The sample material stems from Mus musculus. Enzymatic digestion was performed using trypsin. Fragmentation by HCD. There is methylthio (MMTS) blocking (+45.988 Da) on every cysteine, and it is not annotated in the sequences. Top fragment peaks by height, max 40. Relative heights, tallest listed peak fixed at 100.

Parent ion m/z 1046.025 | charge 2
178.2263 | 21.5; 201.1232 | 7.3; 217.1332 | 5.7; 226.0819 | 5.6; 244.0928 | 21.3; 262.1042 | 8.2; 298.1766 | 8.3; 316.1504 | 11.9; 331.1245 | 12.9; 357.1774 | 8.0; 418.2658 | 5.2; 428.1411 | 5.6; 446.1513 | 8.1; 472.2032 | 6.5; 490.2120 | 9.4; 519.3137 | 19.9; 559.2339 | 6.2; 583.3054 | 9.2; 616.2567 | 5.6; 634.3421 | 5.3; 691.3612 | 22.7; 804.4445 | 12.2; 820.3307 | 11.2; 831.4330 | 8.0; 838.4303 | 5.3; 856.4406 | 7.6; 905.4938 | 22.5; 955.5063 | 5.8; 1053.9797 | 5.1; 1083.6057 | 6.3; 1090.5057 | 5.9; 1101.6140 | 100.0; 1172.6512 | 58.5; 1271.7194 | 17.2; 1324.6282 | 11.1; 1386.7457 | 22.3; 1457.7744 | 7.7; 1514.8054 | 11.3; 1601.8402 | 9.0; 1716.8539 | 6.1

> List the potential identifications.
SSSLDSGADVAPVTLGDTTAVK
Conf.: 0.99

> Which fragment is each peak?
y(4) at 418.27, y(5) +T at 519.31, y(6) +D at 634.34, y(7) +G at 691.36, y(8) +L at 804.44, y(9) +T at 905.49, y(11) +PV at 1101.61, y(12) +A at 1172.65, y(13) +V at 1271.72, y(14) +D at 1386.75, y(15) +A at 1457.77, y(16) +G at 1514.81, y(17) +S at 1601.84, y(18) +D at 1716.85, b(3) +SSS at 262.10, b(5) +LD at 490.21, b(9) at 820.33, y(11)-H2O at 1083.61, b(3)-H2O at 244.09, b(4)-H2O at 357.18, b(5)-H2O at 472.20, b(6)-H2O at 559.23, b(7)-H2O at 616.26, SL internal at 201.12, PVT internal at 298.18, SLD internal at 316.15, DSGA internal at 331.12, PVTLGD internal at 583.31

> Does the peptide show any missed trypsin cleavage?
It has none.

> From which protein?
Histone-lysine N-methyltransferase 2A (Kmt2a, P55200), residues 933 to 954.

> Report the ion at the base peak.
The ion y(11) accounts for m/z 1101.6140: the last 11 residues (PVTLGDTTAVK), charge 1+.